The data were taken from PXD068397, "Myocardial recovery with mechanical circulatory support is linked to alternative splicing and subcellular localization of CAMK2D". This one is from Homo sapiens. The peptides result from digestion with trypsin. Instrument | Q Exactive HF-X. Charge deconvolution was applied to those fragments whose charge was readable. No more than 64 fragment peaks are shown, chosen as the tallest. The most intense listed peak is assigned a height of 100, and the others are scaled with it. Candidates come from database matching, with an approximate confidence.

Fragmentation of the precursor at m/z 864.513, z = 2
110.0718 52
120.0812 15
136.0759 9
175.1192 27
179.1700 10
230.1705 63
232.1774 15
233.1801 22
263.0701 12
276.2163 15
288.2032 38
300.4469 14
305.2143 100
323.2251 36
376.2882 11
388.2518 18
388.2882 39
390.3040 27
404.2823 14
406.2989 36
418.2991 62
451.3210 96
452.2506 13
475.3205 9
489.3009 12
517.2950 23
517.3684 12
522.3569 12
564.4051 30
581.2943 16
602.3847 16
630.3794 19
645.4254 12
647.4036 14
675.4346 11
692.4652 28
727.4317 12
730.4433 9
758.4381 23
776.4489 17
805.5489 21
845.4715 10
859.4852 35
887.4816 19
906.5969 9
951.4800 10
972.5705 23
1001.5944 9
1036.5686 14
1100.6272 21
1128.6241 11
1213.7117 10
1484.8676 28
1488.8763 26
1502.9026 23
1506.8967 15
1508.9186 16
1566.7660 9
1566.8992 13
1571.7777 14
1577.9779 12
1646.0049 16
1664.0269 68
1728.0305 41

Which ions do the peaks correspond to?
cleaved tag at 305.2143, y1 at 451.3210, b1 at 418.2991, precursor at 1728.0305, a1 at 390.3040, Imm-F at 120.0812, b3 at 645.4254, b2 at 517.3684, y3 at 727.4317, b6 at 1001.5944

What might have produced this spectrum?
1. (+304.21)-IVQQLDFEK(+304.21) (good)

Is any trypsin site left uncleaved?
No missed cleavages.